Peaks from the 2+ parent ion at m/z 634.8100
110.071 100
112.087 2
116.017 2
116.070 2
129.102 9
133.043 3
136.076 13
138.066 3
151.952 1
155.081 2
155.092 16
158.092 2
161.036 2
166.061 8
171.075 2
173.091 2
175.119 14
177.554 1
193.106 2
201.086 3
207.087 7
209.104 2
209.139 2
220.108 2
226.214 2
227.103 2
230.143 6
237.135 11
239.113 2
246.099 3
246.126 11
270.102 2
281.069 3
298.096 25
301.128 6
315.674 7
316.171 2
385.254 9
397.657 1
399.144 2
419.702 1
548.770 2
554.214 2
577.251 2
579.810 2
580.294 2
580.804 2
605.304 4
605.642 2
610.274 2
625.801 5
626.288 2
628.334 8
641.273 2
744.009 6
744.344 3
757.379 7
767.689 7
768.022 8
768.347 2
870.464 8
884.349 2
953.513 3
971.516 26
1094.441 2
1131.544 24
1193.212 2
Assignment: HC(+57.02)TLENEPLR
Confidence in the match: 90%
Other possibilities: none found
Mods: carbamidomethylation on C2
Calculated monoisotopic mass: 1267.5979 Da
Mass error: +5.9 ppm
Matched intensity: 57%
Protein match: C-type lectin domain family 14 member A (CLEC14A, Q86T13)
Protein's organism: Homo sapiens
Precursor neutral mass: 1267.605 Da
Order not shown by the fragments: N6-E7, P8-L9
Fragment matches:
imm H	110.07
imm R-NH3	112.09
imm C(cam)	133.04
y1-NH3	158.09
y1	175.12
internal-EP	227.10
a2	270.10
b2	298.10
y3	385.25
b3	399.14
parent-H2O 2+	625.80
parent-NH3 2+	626.29
y5	628.33
b5	641.27
y6	757.38
y7	870.46
b7	884.35
y8-H2O	953.51
y8	971.52
y9	1131.54

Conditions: The origin of the sample is Homo sapiens. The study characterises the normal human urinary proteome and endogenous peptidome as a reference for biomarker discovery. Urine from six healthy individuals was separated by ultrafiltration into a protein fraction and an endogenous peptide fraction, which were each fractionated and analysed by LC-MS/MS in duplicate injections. Sample conditions: material: urine; clinical group: healthy; extract: protein fraction (ultrafiltration retentate, digested); fraction: fraction 7-9; method: LC-MS/MS, Q Exactive. Fragmentation mode: HCD.